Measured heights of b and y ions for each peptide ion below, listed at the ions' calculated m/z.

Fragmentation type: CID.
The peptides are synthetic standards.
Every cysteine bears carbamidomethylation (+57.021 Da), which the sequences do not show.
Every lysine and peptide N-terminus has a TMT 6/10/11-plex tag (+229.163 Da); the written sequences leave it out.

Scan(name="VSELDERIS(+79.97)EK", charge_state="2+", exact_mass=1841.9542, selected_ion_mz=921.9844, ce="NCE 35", peakList=[(329.239, 60, "b1"), (376.276, 270, "y1"), (416.271, 60, "b2"), (505.318, 200, "y2"), (529.788, 10, "b7++"), (535.776, 10, "y6++"), (545.313, 120, "b3"), (593.289, 40, "y7++"), (658.397, 80, "b4"), (669.829, 20, "b9++"), (672.317, 100, "y3"), (734.350, 150, "b10++"), (757.869, 20, "y10++"), (773.424, 1000, "b5"), (785.401, 70, "y4"), (902.467, 220, "b6"), (941.502, 100, "y5"), (1058.568, 80, "b7"), (1070.544, 350, "y6"), (1171.652, 180, "b8"), (1185.571, 10, "y7"), (1298.656, 50, "y8"), (1338.650, 20, "b9"), (1427.698, 10, "y9"), (1467.693, 110, "b10"), (1514.730, 60, "y10")])

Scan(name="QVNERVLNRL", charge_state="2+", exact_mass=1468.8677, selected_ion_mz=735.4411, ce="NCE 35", peakList=[(358.229, 20, "b1"), (385.753, 10, "y6++"), (428.746, 10, "b5++"), (450.275, 20, "y7++"), (457.297, 20, "b2"), (478.280, 10, "b6++"), (507.296, 50, "y8++"), (515.330, 30, "y4"), (534.822, 30, "b7++"), (556.830, 20, "y9++"), (571.340, 30, "b3"), (591.843, 60, "b8++"), (614.398, 20, "y5"), (669.894, 1000, "b9++"), (700.383, 80, "b4"), (770.500, 60, "y6"), (856.484, 20, "b5"), (899.542, 20, "y7"), (1013.585, 10, "y8"), (1182.679, 20, "b8")])

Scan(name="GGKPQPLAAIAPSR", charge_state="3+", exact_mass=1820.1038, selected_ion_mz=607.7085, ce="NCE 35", peakList=[(175.119, 20, "y1"), (287.192, 20, "b1"), (307.685, 10, "y6++"), (343.203, 20, "y7++"), (344.213, 20, "b2"), (351.239, 230, "b3++"), (359.204, 90, "y3"), (399.745, 50, "y8++"), (430.241, 150, "y4"), (448.272, 30, "y9++"), (463.795, 1000, "b5++"), (512.301, 90, "y10++"), (543.325, 150, "y5"), (560.827, 30, "y11++"), (568.863, 1000, "b7++"), (614.362, 190, "y6"), (639.900, 910, "b9++"), (685.399, 370, "y7"), (696.442, 570, "b10++"), (701.471, 120, "b3"), (731.961, 450, "b11++"), (739.456, 30, "y12++"), (767.967, 30, "y13++"), (780.487, 10, "b12++"), (798.524, 70, "b4"), (824.003, 220, "b13++"), (895.536, 540, "y9"), (926.582, 90, "b5"), (1023.635, 20, "b6"), (1120.647, 160, "y11")])

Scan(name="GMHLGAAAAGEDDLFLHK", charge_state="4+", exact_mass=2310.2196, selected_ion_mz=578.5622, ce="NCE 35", peakList=[(257.171, 90, "y2++"), (278.149, 150, "b3++"), (287.192, 10, "b1"), (313.713, 50, "y3++"), (334.691, 140, "b4++"), (363.202, 530, "b5++"), (376.276, 220, "y1"), (387.247, 60, "y4++"), (398.720, 820, "b6++"), (418.232, 80, "b2"), (434.239, 510, "b7++"), (434.901, 510, "y9+++"), (443.789, 140, "y5++"), (458.580, 20, "y10+++"), (469.758, 470, "b8++"), (482.259, 10, "y11+++"), (501.303, 150, "y6++"), (505.276, 560, "b9++"), (505.938, 90, "y12+++"), (513.335, 280, "y2"), (529.617, 30, "y13+++"), (533.787, 60, "b10++"), (548.625, 20, "y14+++"), (555.291, 380, "b3"), (558.816, 130, "y7++"), (586.319, 90, "y15+++"), (598.308, 70, "b11++"), (623.337, 130, "y8++"), (626.419, 110, "y3"), (632.006, 20, "y16+++"), (645.991, 70, "b17+++"), (651.848, 650, "y9++"), (655.822, 100, "b12++"), (668.375, 40, "b4"), (687.367, 1000, "y10++"), (713.335, 430, "b13++"), (722.885, 960, "y11++"), (725.397, 30, "b5"), (758.404, 540, "y12++"), (769.877, 250, "b14++"), (773.487, 60, "y4"), (793.922, 210, "y13++"), (796.434, 40, "b6"), (822.433, 690, "y14++"), (843.411, 160, "b15++"), (867.471, 20, "b7"), (878.975, 30, "y15++"), (886.571, 20, "y5"), (899.953, 60, "b16++"), (1001.598, 30, "y6")])

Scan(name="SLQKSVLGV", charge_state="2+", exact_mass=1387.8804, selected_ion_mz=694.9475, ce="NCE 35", peakList=[(317.202, 40, "b1"), (430.286, 30, "b2"), (458.305, 90, "b4++"), (501.821, 310, "b5++"), (536.850, 30, "y8++"), (551.355, 900, "b6++"), (558.345, 40, "b3"), (607.897, 1000, "b7++"), (636.408, 310, "b8++"), (831.550, 60, "y6"), (915.603, 20, "b4"), (959.609, 40, "y7"), (1002.635, 10, "b5"), (1072.693, 40, "y8"), (1101.703, 20, "b6"), (1214.787, 20, "b7")])

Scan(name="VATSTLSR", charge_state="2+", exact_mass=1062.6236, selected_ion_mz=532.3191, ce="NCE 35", peakList=[(175.119, 253, "y1"), (262.151, 57, "y2"), (282.161, 11, "y5++"), (329.239, 448, "b1"), (332.685, 34, "y6++"), (368.203, 11, "y7++"), (375.235, 69, "y3"), (400.276, 310, "b2"), (476.283, 126, "y4"), (501.323, 414, "b3"), (563.315, 126, "y5"), (588.355, 103, "b4"), (664.362, 276, "y6"), (689.403, 425, "b5"), (735.400, 1000, "y7"), (802.487, 483, "b6"), (889.519, 483, "b7")])

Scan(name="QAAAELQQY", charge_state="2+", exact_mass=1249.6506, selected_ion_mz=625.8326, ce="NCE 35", peakList=[(182.081, 27, "y1"), (310.140, 324, "y2"), (358.229, 81, "b1"), (429.266, 81, "b2"), (438.198, 189, "y3"), (500.303, 459, "b3"), (551.282, 216, "y4"), (571.340, 297, "b4"), (680.325, 108, "y5"), (700.383, 946, "b5"), (751.362, 108, "y6"), (813.467, 919, "b6"), (822.399, 27, "y7"), (893.436, 54, "y8"), (941.525, 1000, "b7"), (1069.584, 27, "b8")])

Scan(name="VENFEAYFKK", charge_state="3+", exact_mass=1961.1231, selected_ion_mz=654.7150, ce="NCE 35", peakList=[(329.239, 214, "b1"), (367.270, 48, "y2++"), (376.276, 524, "y1"), (440.805, 262, "y3++"), (458.281, 238, "b2"), (522.336, 357, "y4++"), (557.855, 1000, "y5++"), (572.324, 190, "b3"), (622.376, 262, "y6++"), (695.910, 167, "y7++"), (719.393, 190, "b4"), (733.534, 190, "y2"), (752.932, 548, "y8++"), (793.935, 357, "b9++"), (817.453, 762, "y9++"), (848.435, 428, "b5"), (880.602, 214, "y3"), (919.472, 286, "b6"), (1043.665, 71, "y4"), (1082.536, 143, "b7"), (1114.703, 71, "y5"), (1229.604, 48, "b8"), (1243.745, 24, "y6")])

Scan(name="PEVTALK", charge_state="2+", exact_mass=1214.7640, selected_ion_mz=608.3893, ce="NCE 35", peakList=[(327.223, 10, "b1"), (331.226, 20, "y4++"), (376.276, 760, "y1"), (445.281, 20, "y6++"), (456.266, 1000, "b2"), (489.360, 410, "y2"), (555.334, 600, "b3"), (560.397, 420, "y3"), (656.382, 290, "b4"), (661.445, 850, "y4"), (727.419, 380, "b5"), (760.513, 740, "y5"), (840.503, 340, "b6"), (889.556, 130, "y6")])

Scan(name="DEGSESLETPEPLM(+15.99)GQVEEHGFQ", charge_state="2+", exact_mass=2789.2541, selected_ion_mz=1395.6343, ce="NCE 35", peakList=[(474.240, 68, "b2"), (488.225, 54, "y4"), (531.261, 41, "b3"), (617.268, 54, "y5"), (618.293, 54, "b4"), (746.310, 54, "y6"), (747.336, 284, "b5"), (834.368, 189, "b6"), (845.379, 81, "y7"), (947.452, 284, "b7"), (973.437, 54, "y8"), (1030.459, 176, "y9"), (1076.495, 973, "b8"), (1159.018, 419, "y21++"), (1177.542, 1000, "b9"), (1220.555, 162, "b20++"), (1223.539, 41, "y22++"), (1249.066, 135, "b21++"), (1274.595, 27, "b10"), (1290.578, 230, "y11"), (1322.600, 338, "b22++"), (1403.638, 297, "b11"), (1500.690, 14, "b12"), (1516.674, 14, "y13"), (1613.774, 622, "b13"), (1714.774, 284, "y15"), (1760.810, 81, "b14"), (1817.831, 14, "b15"), (1843.817, 81, "y16"), (1945.890, 54, "b16"), (1956.901, 41, "y17")])

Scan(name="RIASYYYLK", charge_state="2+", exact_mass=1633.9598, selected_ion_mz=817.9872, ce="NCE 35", peakList=[(376.276, 1000, "y1"), (386.271, 450, "b1"), (489.360, 570, "y2"), (492.279, 40, "b6++"), (499.355, 60, "b2"), (570.393, 110, "b3"), (573.811, 130, "b7++"), (630.353, 120, "b8++"), (652.423, 560, "y3"), (657.424, 60, "b4"), (820.488, 30, "b5"), (978.550, 230, "y5"), (983.551, 280, "b6"), (1065.582, 350, "y6"), (1136.619, 500, "y7"), (1146.615, 450, "b7"), (1249.703, 940, "y8"), (1259.699, 760, "b8")])

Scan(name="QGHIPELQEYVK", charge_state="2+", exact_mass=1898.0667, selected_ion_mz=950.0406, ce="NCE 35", peakList=[(358.229, 50, "b1"), (376.276, 90, "y1"), (415.250, 60, "b2"), (475.344, 40, "y2"), (552.309, 420, "b3"), (631.341, 20, "b9++"), (638.407, 140, "y3"), (665.393, 460, "b4"), (674.390, 20, "y9++"), (712.872, 20, "b10++"), (762.446, 10, "b5"), (767.450, 60, "y4"), (771.430, 10, "y11++"), (891.489, 60, "b6"), (895.509, 50, "y5"), (1004.573, 30, "b7"), (1008.593, 80, "y6"), (1132.631, 30, "b8"), (1137.635, 20, "y7"), (1234.688, 1000, "y8"), (1261.674, 50, "b9"), (1347.772, 100, "y9"), (1424.737, 40, "b10"), (1484.831, 30, "y10"), (1523.806, 70, "b11"), (1541.853, 50, "y11")])

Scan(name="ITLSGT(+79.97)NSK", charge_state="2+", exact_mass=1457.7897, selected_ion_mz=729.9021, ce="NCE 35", peakList=[(343.254, 120, "b1"), (376.276, 510, "y1"), (444.302, 170, "b2"), (451.713, 20, "y6++"), (463.308, 310, "y2"), (508.255, 20, "y7++"), (557.386, 330, "b3"), (577.351, 710, "y3"), (644.418, 710, "b4"), (701.440, 1000, "b5"), (758.365, 40, "y4"), (815.386, 30, "y5"), (882.453, 30, "b6"), (902.418, 120, "y6"), (996.496, 60, "b7"), (1015.502, 90, "y7"), (1083.528, 80, "b8"), (1116.550, 190, "y8")])

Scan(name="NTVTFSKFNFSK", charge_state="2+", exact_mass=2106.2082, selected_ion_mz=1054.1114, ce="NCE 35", peakList=[(344.213, 250, "b1"), (376.276, 220, "y1"), (445.261, 340, "b2"), (463.308, 430, "y2"), (544.329, 340, "b3"), (610.376, 350, "y3"), (614.876, 90, "y6++"), (618.871, 140, "b7++"), (645.377, 420, "b4"), (658.392, 180, "y7++"), (692.405, 130, "b8++"), (724.419, 300, "y4"), (731.927, 170, "y8++"), (749.427, 220, "b9++"), (782.450, 520, "y9++"), (792.445, 210, "b5"), (822.961, 260, "b10++"), (831.985, 230, "y10++"), (866.477, 260, "b11++"), (871.488, 690, "y5"), (879.477, 210, "b6"), (882.508, 150, "y11++"), (1228.745, 250, "y6"), (1236.735, 310, "b7"), (1315.777, 860, "y7"), (1383.804, 280, "b8"), (1462.846, 520, "y8"), (1497.847, 230, "b9"), (1563.894, 1000, "y9"), (1644.915, 340, "b10"), (1662.962, 240, "y10"), (1731.947, 280, "b11"), (1764.010, 240, "y11")])